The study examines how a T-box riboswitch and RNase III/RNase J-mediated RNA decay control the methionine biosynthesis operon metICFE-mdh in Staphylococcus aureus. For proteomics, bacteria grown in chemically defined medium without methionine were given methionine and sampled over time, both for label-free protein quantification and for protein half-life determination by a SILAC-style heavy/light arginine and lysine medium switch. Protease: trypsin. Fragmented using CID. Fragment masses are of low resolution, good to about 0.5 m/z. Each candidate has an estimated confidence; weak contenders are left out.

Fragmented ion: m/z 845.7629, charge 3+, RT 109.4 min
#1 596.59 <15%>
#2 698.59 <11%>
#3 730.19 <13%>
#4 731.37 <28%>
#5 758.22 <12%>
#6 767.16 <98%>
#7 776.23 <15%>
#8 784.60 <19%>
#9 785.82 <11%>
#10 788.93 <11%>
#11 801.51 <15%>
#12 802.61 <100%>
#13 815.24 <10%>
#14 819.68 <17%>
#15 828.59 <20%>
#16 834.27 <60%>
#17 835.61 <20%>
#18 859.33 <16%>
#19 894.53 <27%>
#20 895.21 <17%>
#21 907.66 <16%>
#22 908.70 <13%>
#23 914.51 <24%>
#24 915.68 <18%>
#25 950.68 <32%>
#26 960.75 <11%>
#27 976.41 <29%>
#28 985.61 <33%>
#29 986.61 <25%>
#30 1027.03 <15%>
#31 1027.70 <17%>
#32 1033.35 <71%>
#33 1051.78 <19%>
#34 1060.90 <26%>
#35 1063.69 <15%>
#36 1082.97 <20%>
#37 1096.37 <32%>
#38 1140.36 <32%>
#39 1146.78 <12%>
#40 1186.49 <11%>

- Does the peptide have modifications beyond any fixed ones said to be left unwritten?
  Negative.

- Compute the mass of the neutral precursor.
  Take the m/z, subtract 1.00728, multiply what remains by 3, and you get 2534.267 Da.

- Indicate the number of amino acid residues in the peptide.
  Number of residues: 22.

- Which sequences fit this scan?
  QQDVNYALAPEDKIDGEFTIIR (99%)

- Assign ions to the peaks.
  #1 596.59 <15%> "y(10)(2+)"
#2 698.59 <11%> "?"
#3 730.19 <13%> "?"
#4 731.37 <28%> "b(6)-NH3"
#5 758.22 <12%> "?"
#6 767.16 <98%> "y(13)(2+)"
#7 776.23 <15%> "?"
#8 784.60 <19%> "b(14)-H2O(2+)"
#9 785.82 <11%> "?"
#10 788.93 <11%> "?"
#11 801.51 <15%> "b(7)-H2O"
#12 802.61 <100%> "y(14)(2+)"
#13 815.24 <10%> "?"
#14 819.68 <17%> "b(7)"
#15 828.59 <20%> "?"
#16 834.27 <60%> "?"
#17 835.61 <20%> "y(7)"
#18 859.33 <16%> "y(15)(2+)"
#19 894.53 <27%> "y(16)(2+)"
#20 895.21 <17%> "?"
#21 907.66 <16%> "?"
#22 908.70 <13%> "?"
#23 914.51 <24%> "b(8)-H2O"
#24 915.68 <18%> "?"
#25 950.68 <32%> "y(8)"
#26 960.75 <11%> "?"
#27 976.41 <29%> "y(17)(2+)"
#28 985.61 <33%> "b(9)-H2O"
#29 986.61 <25%> "b(9)-H2O iso1"
#30 1027.03 <15%> "?"
#31 1027.70 <17%> "?"
#32 1033.35 <71%> "y(18)(2+)"
#33 1051.78 <19%> "?"
#34 1060.90 <26%> "?"
#35 1063.69 <15%> "y(9)"
#36 1082.97 <20%> "y(19)(2+)"
#37 1096.37 <32%> "?"
#38 1140.36 <32%> "y(20)(2+)"
#39 1146.78 <12%> "?"
#40 1186.49 <11%> "?"

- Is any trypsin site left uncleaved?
  Missed cleavages: 1; C-terminal to K13.